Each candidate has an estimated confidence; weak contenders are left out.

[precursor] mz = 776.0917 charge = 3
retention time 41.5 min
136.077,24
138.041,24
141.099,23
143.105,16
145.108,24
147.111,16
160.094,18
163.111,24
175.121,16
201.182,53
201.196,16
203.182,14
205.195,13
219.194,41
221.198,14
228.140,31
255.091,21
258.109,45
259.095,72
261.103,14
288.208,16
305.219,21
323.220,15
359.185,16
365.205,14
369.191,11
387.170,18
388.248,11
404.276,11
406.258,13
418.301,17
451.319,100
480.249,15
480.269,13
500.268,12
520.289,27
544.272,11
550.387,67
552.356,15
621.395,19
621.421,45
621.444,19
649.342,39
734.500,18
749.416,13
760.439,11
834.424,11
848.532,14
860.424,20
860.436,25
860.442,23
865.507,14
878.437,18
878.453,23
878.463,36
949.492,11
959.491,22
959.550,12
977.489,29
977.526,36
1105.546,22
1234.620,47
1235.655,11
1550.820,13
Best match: [iTRAQ8plex]-TNEQTVQEMLNLAVK[iTRAQ8plex] (prob. 99%)
Modified residues: an iTRAQ 8-plex tag on the N-terminus and an iTRAQ 8-plex tag on K15; Molecular formula: C86[13C]14H172N26[15N]2O32S; Theoretical neutral mass: 2325.2824 Da; Error: -12.5 ppm; Share of listed intensity explained: 29%; Precursor neutral mass: 2325.253 Da; Stretches of unproven order: N2-E3, Q4-T5, Q7-E8, M9-N11
Peak labels:
m/z 406.258: b(1)
m/z 451.319: y(1)
m/z 550.387: y(2)
m/z 621.421: y(3)
m/z 649.342: b(3)
m/z 734.500: y(4)
m/z 860.442: b(5)-H2O
m/z 878.453: b(5)
m/z 959.491: b(6)-H2O
m/z 977.526: b(6)
m/z 1234.620: b(8)

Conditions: The sample originates from Arachis hypogaea. Sample details: run type: fraction series; material: shell; extract: high-pH reversed-phase peptide fraction; itraq channels: mixed treatment conditions. Digestion protease: trypsin. The instrument was TripleTOF 5600.